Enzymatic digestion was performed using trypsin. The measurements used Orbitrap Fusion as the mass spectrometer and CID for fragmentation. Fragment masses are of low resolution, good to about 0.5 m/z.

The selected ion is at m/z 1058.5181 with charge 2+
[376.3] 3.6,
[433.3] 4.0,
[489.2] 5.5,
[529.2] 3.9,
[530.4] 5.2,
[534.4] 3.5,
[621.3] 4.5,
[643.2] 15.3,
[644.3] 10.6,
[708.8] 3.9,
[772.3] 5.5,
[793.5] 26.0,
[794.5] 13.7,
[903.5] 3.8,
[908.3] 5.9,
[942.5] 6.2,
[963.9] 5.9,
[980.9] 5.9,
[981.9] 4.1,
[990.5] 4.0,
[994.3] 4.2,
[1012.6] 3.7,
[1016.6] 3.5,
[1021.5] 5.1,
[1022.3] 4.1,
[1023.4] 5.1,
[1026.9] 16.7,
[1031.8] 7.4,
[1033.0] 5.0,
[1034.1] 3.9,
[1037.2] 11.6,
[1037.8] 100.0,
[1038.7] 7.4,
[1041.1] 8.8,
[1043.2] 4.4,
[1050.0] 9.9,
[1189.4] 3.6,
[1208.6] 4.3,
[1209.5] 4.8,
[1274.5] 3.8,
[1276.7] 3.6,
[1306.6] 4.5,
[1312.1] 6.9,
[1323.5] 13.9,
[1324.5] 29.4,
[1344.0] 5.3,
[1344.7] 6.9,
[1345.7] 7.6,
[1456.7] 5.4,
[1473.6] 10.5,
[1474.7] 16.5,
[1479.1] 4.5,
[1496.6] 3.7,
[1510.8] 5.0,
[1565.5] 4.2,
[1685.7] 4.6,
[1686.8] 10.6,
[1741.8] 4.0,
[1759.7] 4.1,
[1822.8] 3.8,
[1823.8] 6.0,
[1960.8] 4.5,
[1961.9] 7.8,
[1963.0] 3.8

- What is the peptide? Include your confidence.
  HRHPDEAAFFDTASTGK[TMT6plex]
Confidence: near certain

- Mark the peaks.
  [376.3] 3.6 [y1],
[433.3] 4.0 [y2],
[489.2] 5.5 [none],
[529.2] 3.9 [none],
[530.4] 5.2 [none],
[534.4] 3.5 [y3],
[621.3] 4.5 [y4],
[643.2] 15.3 [b5],
[644.3] 10.6 [none],
[708.8] 3.9 [none],
[772.3] 5.5 [b6],
[793.5] 26.0 [y6],
[794.5] 13.7 [y6 M+1],
[903.5] 3.8 [none],
[908.3] 5.9 [y7],
[942.5] 6.2 [none],
[963.9] 5.9 [none],
[980.9] 5.9 [none],
[981.9] 4.1 [none],
[990.5] 4.0 [none],
[994.3] 4.2 [none],
[1012.6] 3.7 [none],
[1016.6] 3.5 [none],
[1021.5] 5.1 [none],
[1022.3] 4.1 [none],
[1023.4] 5.1 [none],
[1026.9] 16.7 [none],
[1031.8] 7.4 [none],
[1033.0] 5.0 [none],
[1034.1] 3.9 [none],
[1037.2] 11.6 [none],
[1037.8] 100.0 [none],
[1038.7] 7.4 [none],
[1041.1] 8.8 [none],
[1043.2] 4.4 [none],
[1050.0] 9.9 [none],
[1189.4] 3.6 [none],
[1208.6] 4.3 [b10],
[1209.5] 4.8 [none],
[1274.5] 3.8 [none],
[1276.7] 3.6 [none],
[1306.6] 4.5 [b11-17],
[1312.1] 6.9 [none],
[1323.5] 13.9 [b11],
[1324.5] 29.4 [none],
[1344.0] 5.3 [none],
[1344.7] 6.9 [y11],
[1345.7] 7.6 [none],
[1456.7] 5.4 [y12-17],
[1473.6] 10.5 [y12],
[1474.7] 16.5 [none],
[1479.1] 4.5 [none],
[1496.6] 3.7 [none],
[1510.8] 5.0 [none],
[1565.5] 4.2 [b14-17],
[1685.7] 4.6 [y14],
[1686.8] 10.6 [none],
[1741.8] 4.0 [none],
[1759.7] 4.1 [none],
[1822.8] 3.8 [y15],
[1823.8] 6.0 [none],
[1960.8] 4.5 [y16-18],
[1961.9] 7.8 [y16-17],
[1963.0] 3.8 [y16-17 M+1]